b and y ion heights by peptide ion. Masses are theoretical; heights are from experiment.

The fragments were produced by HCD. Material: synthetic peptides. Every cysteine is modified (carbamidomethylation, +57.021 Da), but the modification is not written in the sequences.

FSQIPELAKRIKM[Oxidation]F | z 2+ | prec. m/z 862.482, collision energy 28
235.108: 327 b2
363.166: 4780 b3
476.250: 1681 b4
624.860: 5762 y10(2+)
681.402: 1033 y11(2+)
706.425: 1224 b12(2+)
710.402: 366 y5
745.432: 514 y12(2+)
788.948: 1052 y13(2+)
909.534: 509 y7
1022.618: 623 y8
1151.661: 461 y9
1248.713: 10000 y10
1361.797: 488 y11

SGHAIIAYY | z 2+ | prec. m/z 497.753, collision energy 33
182.081: 10000 y1
282.120: 2269 b3
345.145: 2515 y2
353.157: 7139 b4
466.241: 6460 b5
579.325: 3784 b6
650.362: 6641 b7
813.425: 958 b8

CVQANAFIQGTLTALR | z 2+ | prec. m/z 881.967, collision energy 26
175.119: 1187 y1
260.106: 3870 b2
288.203: 866 y2
359.240: 1492 y3
388.165: 6533 b3
459.202: 3455 b4
460.288: 2085 y4
573.245: 1729 b5
573.372: 1475 y5
644.282: 4055 b6
674.420: 1044 y6
731.441: 7056 y7
752.418: 1715 y14(2+)
791.350: 1788 b7
859.500: 9380 y8
904.435: 1025 b8
972.584: 8105 y9
1032.493: 712 b9
1119.652: 10000 y10
1190.689: 5449 y11
1304.732: 6113 y12
1375.769: 4326 y13
1503.828: 2294 y14

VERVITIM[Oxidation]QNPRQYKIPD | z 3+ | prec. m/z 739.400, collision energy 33
134.045: 192 y1
229.118: 102 b2
231.098: 10000 y2
344.182: 412 y3
385.219: 262 b3
597.372: 145 b5
698.420: 225 b6
727.401: 230 b12(2+)
791.430: 227 b13(2+)
811.504: 211 b7
872.962: 424 b14(2+)
937.009: 2356 b15(2+)
993.551: 1819 b16(2+)
994.541: 386 y16(2+)

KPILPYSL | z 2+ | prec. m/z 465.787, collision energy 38
132.102: 7046 y1
219.134: 5693 y2
226.155: 1324 b2
275.192: 89 b5(2+)
339.239: 3228 b3
382.197: 193 y3
452.323: 10000 b4
479.250: 348 y4
549.376: 2058 b5
712.439: 2167 b6
799.471: 764 b7

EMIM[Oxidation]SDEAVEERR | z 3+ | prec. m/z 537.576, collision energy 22
166.114: 144 y2(2+)
175.119: 150 y1
230.635: 89 y3(2+)
261.090: 837 b2
295.156: 97 y4(2+)
331.220: 80 y2
344.690: 38 y5(2+)
374.174: 172 b3
380.209: 202 y6(2+)
444.730: 374 y7(2+)
502.244: 1013 y8(2+)
521.210: 58 b4
545.760: 8970 y9(2+)
619.278: 10000 y10(2+)
675.820: 5562 y11(2+)
741.340: 190 y12(2+)

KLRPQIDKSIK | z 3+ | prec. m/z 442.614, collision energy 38
147.113: 10000 y1
242.186: 613 b2
248.174: 194 b4(2+)
260.197: 2908 y2
312.203: 285 b5(2+)
347.229: 2997 y3
368.745: 188 b6(2+)
398.287: 1008 b3
416.250: 324 y7(2+)
426.259: 899 b7(2+)
464.777: 742 y8(2+)
475.324: 2005 y4
490.306: 308 b8(2+)
533.822: 1649 b9(2+)
542.827: 877 y9(2+)
590.351: 2565 y5
590.364: 2565 b10(2+)
599.369: 5900 y10(2+)
623.399: 1054 b5
703.435: 787 y6
736.483: 601 b6
831.493: 275 y7
851.510: 8205 b7
928.546: 1255 y8
979.605: 357 b8

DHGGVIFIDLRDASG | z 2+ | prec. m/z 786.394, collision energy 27
163.071: 148 y2
253.093: 10000 b2
310.115: 2191 b3
367.136: 2520 b4
466.204: 6763 b5
505.237: 556 y5
579.289: 3945 b6
612.330: 537 b11(2+)
618.321: 6470 y6
669.844: 850 b12(2+)
705.362: 1458 b13(2+)
726.357: 1807 b7
728.881: 2512 y14(2+)
733.348: 2490 y7
748.878: 984 b14(2+)
839.441: 1194 b8
846.432: 2018 y8
954.468: 1832 b9
993.500: 5767 y9
1067.552: 209 b10
1106.584: 6562 y10
1205.652: 869 y11
1262.674: 2120 y12
1319.695: 7407 y13